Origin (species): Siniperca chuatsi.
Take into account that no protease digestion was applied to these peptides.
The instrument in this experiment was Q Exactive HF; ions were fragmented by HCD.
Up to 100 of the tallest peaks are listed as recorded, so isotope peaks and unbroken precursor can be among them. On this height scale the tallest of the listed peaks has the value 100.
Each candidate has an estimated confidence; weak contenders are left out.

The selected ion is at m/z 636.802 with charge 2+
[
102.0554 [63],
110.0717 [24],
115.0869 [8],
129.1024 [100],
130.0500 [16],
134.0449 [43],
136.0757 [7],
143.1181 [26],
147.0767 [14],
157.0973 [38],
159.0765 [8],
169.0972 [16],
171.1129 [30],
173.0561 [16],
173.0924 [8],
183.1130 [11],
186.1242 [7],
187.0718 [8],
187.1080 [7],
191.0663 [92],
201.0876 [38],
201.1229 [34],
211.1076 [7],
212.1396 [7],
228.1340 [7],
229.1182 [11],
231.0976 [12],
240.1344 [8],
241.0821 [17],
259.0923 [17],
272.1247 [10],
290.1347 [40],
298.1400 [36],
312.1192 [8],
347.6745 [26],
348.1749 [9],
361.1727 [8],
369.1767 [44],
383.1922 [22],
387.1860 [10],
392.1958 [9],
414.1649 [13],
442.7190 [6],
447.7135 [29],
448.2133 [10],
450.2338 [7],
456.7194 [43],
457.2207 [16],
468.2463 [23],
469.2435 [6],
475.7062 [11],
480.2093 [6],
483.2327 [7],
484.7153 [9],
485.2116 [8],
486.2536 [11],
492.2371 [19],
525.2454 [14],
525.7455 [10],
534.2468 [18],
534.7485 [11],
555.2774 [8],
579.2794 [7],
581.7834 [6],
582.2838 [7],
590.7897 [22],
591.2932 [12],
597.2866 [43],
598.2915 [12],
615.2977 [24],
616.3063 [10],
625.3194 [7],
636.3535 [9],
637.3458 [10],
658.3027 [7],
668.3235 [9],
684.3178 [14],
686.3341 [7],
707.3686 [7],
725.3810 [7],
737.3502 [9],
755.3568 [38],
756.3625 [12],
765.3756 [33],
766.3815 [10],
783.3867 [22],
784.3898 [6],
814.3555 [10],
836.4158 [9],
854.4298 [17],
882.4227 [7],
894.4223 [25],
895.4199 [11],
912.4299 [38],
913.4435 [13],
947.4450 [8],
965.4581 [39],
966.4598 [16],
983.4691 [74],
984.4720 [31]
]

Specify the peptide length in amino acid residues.
Residue count: 12.

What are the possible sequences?
EVKEEPAEAVGD
Confidence: very strong
Alternative assignments: none

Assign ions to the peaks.
| m/z | ion |
|---|---|
| 102.0554 | a1 |
| 129.1024 | int. VG-CO |
| 134.0449 | y1 |
| 143.1181 | int. AV-CO |
| 157.0973 | int. VG |
| 169.0972 | int. PA |
| 171.1129 | int. AV |
| 173.0561 | y2-H2O |
| 173.0924 | int. AE-CO |
| 191.0663 | y2 |
| 201.0876 | int. AE |
| 201.1229 | a2 |
| 211.1076 | b2-H2O |
| 228.1340 | int. AVG |
| 229.1182 | b2 |
| 231.0976 | int. EE-CO |
| 241.0821 | int. EE-H2O |
| 259.0923 | int. EE |
| 272.1247 | y3-H2O |
| 290.1347 | y3 |
| 298.1400 | int. EPA |
| 347.6745 | b6-H2O 2+ |
| 348.1749 | b6-H2O 2+ iso1 |
| 361.1727 | y4 |
| 369.1767 | int. PAEA |
| 383.1922 | b7-H2O 2+ |
| 387.1860 | int. KEE |
| 392.1958 | b7 2+ |
| 447.7135 | b8-H2O 2+ |
| 448.2133 | b8-H2O 2+ iso1 |
| 456.7194 | b8 2+ |
| 457.2207 | b8 2+ iso1 |
| 468.2463 | b4-H2O |
| 483.2327 | b9-H2O 2+ |
| 486.2536 | b4 |
| 492.2371 | b9 2+ |
| 597.2866 | b5-H2O |
| 598.2915 | b5-H2O iso1 |
| 615.2977 | b5 |
| 616.3063 | b5 iso1 |
| 658.3027 | y7 |
| 765.3756 | b7-H2O |
| 766.3815 | b7-H2O iso1 |
| 783.3867 | b7 |
| 784.3898 | b7 iso1 |
| 894.4223 | b8-H2O |
| 895.4199 | b8-H2O iso1 |
| 912.4299 | b8 |
| 965.4581 | b9-H2O |
| 966.4598 | b9-H2O iso1 |
| 983.4691 | b9 |
| 984.4720 | b9 iso1 |

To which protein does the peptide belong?
Troponin I (B9VJM2), residues 142 to 153.